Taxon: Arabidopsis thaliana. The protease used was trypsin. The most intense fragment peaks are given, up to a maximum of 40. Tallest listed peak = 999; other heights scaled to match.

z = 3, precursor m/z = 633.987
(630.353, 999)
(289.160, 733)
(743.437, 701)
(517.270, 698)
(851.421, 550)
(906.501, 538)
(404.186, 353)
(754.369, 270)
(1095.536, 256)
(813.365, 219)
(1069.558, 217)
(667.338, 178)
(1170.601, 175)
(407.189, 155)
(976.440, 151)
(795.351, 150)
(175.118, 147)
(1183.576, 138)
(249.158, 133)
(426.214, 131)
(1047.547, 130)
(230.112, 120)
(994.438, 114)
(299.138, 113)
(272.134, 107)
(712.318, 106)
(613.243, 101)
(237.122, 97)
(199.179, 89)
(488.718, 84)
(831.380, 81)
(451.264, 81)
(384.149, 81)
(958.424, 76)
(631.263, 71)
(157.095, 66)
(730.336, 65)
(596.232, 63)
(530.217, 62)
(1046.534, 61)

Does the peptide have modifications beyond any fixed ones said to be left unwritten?
No.

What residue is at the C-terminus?
R (arginine).

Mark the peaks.
630.353 (y5+), 289.160 (y2+), 743.437 (y6+), 517.270 (y4+), 906.501 (y7+), 404.186 (y3+), 813.365 (b8-H2O+), 1069.558 (y8+), 1170.601 (y9+), 175.118 (y1+), 230.112 (b2+), 994.438 (b9+), 272.134 (y2-NH3+), 712.318 (b7-H2O+), 831.380 (b8+), 631.263 (b6+), 730.336 (b7+), 530.217 (b5+)

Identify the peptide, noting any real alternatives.
TQNDATVTYYLLLDNR
Estimated probability: 99%
Other possibilities: -

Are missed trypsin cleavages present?
No missed sites.

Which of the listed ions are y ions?
y1, y2, y3, y4, y5, y6, y7, y8 and y9.

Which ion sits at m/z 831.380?
Ion: b8+. m/z: 831.380. Corresponds to the first 8 residues (TQNDATVT), charge 1+.

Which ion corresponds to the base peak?
The peak at m/z 630.353 is y5+: the last 5 residues (LLDNR), charge 1+.